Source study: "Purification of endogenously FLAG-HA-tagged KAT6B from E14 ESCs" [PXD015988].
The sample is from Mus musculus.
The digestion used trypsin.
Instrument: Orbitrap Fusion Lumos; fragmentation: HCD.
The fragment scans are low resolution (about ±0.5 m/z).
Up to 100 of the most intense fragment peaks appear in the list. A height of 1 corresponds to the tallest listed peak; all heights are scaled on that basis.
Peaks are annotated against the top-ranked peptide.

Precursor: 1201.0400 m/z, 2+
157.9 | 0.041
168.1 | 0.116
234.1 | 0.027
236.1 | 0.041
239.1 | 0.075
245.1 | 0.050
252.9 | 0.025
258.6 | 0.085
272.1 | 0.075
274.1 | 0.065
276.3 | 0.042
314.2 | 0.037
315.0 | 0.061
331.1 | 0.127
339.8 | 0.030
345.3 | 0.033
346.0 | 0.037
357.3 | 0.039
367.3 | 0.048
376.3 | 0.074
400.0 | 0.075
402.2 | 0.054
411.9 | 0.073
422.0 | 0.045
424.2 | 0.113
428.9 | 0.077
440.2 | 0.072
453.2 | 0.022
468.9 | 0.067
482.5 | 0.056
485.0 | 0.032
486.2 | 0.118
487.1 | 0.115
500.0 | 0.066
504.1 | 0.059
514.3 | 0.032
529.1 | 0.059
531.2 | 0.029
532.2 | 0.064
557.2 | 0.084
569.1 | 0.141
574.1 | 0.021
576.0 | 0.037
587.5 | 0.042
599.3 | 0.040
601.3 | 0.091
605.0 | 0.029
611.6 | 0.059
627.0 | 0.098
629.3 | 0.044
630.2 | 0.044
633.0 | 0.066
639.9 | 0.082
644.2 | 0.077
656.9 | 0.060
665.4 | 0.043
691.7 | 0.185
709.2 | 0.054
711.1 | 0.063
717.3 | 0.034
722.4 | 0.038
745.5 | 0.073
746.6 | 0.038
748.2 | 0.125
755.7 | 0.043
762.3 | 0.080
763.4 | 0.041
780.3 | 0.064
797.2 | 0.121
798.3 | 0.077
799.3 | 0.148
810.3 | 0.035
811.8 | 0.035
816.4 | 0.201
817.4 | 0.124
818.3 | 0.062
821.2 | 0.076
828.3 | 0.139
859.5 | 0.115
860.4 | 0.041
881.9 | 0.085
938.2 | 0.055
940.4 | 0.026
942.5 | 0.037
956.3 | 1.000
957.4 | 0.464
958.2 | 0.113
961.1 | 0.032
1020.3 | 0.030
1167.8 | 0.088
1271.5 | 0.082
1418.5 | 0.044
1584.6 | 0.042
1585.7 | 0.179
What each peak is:
y3 +TQK: 376.3
y4 +Q: 504.1
y6 +EE: 762.3
y7 +P: 859.5
y8 +P: 956.3
y11 +DAE: 1271.5
y14 +PES: 1584.6
y15++ +A: 828.3
b3 +ELA: 314.2
b5 +GD: 486.2
b7 +TG: 644.2
b9 +TA: 816.4
b6-H2O: 569.1
a8: 717.3
y6 isotope: 763.4
b9 isotope: 817.4
y7 isotope: 860.4
y8 isotope: 957.4
Call: ELAGDTGTAPESDAEPPEEQTQK as its M+1 isotope
Confidence: 99%
Mods: none; Matched intensity: 37%; Backbone bonds with an ion: 11 of 22; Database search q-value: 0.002; Species: Mus musculus; Measured neutral mass: 2400.065 Da (M+1 peak)